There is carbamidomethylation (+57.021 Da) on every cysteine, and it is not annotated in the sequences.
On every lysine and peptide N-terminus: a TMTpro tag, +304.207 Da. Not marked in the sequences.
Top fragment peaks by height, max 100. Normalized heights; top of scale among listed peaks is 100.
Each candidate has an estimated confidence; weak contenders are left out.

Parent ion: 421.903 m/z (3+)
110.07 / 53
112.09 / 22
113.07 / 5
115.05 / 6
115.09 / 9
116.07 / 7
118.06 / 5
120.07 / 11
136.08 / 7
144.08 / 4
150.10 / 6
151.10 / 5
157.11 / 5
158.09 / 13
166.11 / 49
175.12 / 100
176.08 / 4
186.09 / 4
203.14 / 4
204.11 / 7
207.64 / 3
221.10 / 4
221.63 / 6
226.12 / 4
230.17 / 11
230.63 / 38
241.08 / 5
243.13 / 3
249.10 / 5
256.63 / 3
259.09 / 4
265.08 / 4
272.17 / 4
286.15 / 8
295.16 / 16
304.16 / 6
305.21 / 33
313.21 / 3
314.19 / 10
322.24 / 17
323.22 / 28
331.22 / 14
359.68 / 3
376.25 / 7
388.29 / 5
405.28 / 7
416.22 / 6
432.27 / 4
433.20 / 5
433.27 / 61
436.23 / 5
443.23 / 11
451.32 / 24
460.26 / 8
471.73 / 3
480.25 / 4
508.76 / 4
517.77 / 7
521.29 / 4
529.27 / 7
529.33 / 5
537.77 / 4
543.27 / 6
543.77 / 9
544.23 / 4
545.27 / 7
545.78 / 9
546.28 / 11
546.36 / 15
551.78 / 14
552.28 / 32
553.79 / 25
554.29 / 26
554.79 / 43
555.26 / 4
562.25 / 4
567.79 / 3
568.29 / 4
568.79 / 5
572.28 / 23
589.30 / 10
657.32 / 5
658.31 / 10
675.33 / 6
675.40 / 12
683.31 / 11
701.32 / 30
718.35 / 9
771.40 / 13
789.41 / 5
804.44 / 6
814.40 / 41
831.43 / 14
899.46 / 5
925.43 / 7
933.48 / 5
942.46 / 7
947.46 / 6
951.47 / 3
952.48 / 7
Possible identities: {"QLEEERR": "confident"}
Modifications: only the fixed ones
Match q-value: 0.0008
Precursor neutral mass: 1262.687 Da
Residues whose order the peaks leave open: none
Peak assignments: imm(R-NH3) at 112.09 | y1-H2O at 157.11 | y1-NH3 at 158.09 | y2(2+) at 166.11 | y1 at 175.12 | y3-H2O(2+) at 221.63 | y3(2+) at 230.63 | int(EE-H2O) at 241.08 | int(LE) at 243.13 | int(EE) at 259.09 | y4-H2O(2+) at 286.15 | y4(2+) at 295.16 | cleaved tag at 305.21 | y2-H2O at 313.21 | y2-NH3 at 314.19 | y2 at 331.22 | y5(2+) at 359.68 | a1 at 405.28 | y6(2+) at 416.22 | b1 at 433.27 | y3-NH3 at 443.23 | y3 at 460.26 | b2-NH3 at 529.33 | int(EEER) at 544.23 | b2 at 546.36 | y4-NH3 at 572.28 | y4 at 589.30 | b3 at 675.40 | y5-NH3 at 701.32 | y5 at 718.35 | b4 at 804.44 | y6-NH3 at 814.40 | y6 at 831.43 | b5 at 933.48

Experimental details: Sample species: Homo sapiens. Enzyme used for proteolysis: trypsin. MS/MS on Orbitrap Exploris 480, fragmentation by HCD.